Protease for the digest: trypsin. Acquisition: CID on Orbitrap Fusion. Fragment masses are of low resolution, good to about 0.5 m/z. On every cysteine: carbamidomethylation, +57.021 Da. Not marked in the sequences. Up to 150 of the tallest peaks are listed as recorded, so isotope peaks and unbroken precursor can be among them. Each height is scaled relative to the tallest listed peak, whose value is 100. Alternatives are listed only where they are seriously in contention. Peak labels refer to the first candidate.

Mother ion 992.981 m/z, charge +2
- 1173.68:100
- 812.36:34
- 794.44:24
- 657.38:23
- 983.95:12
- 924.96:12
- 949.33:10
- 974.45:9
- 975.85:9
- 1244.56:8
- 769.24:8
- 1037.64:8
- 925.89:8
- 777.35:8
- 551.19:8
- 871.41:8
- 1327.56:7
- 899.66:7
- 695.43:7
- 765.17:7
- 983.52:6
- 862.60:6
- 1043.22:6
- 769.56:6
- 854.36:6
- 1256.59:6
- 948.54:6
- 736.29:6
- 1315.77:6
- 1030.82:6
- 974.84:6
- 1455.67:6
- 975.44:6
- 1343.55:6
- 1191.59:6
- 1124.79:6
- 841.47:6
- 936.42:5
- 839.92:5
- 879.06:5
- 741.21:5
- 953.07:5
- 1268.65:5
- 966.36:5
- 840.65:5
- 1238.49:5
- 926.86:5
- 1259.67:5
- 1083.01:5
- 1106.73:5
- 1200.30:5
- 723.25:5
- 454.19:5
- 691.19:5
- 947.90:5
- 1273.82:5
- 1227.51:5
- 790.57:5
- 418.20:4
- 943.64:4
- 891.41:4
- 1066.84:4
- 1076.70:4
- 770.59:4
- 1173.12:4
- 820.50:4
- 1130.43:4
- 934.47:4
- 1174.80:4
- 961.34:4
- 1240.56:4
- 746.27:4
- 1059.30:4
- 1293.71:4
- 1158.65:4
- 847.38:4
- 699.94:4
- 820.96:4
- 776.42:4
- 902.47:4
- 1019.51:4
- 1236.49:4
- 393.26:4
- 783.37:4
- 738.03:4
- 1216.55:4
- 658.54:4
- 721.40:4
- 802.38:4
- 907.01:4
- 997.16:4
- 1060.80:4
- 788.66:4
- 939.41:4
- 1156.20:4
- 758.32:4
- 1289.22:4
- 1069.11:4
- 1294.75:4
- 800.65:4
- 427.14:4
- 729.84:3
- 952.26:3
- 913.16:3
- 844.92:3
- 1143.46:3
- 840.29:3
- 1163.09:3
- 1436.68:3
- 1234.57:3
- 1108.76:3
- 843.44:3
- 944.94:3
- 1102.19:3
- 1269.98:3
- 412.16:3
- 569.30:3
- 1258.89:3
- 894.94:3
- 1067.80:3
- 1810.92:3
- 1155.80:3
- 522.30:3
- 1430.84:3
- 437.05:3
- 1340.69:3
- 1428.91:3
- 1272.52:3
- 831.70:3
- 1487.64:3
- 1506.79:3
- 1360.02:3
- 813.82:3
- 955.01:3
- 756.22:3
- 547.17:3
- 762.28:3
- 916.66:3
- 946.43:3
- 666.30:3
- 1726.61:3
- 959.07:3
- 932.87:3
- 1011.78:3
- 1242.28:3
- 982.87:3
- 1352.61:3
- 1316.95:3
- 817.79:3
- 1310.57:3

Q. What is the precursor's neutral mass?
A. That works out to 1983.947 Da: (m/z − 1.00728) × 2.

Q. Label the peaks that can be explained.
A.
393.26: y_3
551.19: y_5
721.40: y_7
1173.68: y_11
1244.56: y_12
454.19: b_5
812.36: b_9
1810.92: b_19
723.25: b_8-H2O
794.44: b_9-H2O
891.41: b_10-H2O
983.95: prec-H2O++
1174.80: y_11 isotope

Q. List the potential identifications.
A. DGAPLTDAAPPEEAVSAAFR (0.99)

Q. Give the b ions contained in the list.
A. b5, b9 and b19.

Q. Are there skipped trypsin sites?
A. No.